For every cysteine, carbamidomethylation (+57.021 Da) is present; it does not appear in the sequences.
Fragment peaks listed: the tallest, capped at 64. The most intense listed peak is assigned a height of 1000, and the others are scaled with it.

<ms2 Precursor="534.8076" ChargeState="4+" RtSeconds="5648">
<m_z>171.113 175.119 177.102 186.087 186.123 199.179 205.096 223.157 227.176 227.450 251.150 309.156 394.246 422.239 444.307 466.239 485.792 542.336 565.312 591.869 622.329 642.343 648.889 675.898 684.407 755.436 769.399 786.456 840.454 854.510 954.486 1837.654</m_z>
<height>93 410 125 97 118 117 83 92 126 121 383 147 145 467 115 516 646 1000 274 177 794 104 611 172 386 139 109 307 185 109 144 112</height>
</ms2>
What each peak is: [(175.12, "y1"), (444.31, "y3"), (485.79, "y8^2"), (542.34, "y9^2"), (591.87, "y10^2"), (648.89, "y11^2"), (684.41, "y12^2"), (786.46, "y14^2"), (251.15, "b2"), (466.24, "b5"), (565.31, "b6"), (622.33, "b7"), (769.40, "b8"), (954.49, "b10"), (675.90, "y12-NH3^2"), (223.16, "a2"), (171.11, "int(GL)"), (177.10, "int(GF-CO)"), (186.09, "int(AN)"), (199.18, "int(II-CO)"), (205.10, "int(GF)"), (227.18, "int(II)")]
Suggested sequence: HLSAGVGFANVIIQGLDLRR - confident, 99%
Modifications: none
Chemical formula: C95H158N30O26
Precursor error: +2.3 ppm
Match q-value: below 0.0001
Source protein: Rossmann fold nucleotide-binding protein (MXAN_2885, Q1D8C7)
Neutral mass: 2135.201 Da
Order taken from the database: H1-L2, S3-G5, I13-D17, L18-R19

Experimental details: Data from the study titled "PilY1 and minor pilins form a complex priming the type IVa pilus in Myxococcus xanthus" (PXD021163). The sample derives from Myxococcus xanthus DK 1622. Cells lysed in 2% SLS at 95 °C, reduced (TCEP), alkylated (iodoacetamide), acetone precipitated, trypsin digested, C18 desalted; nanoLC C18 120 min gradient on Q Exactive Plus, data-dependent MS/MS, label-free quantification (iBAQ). Sample details: strain: DK1622 derivative. The proteins had been digested by trypsin.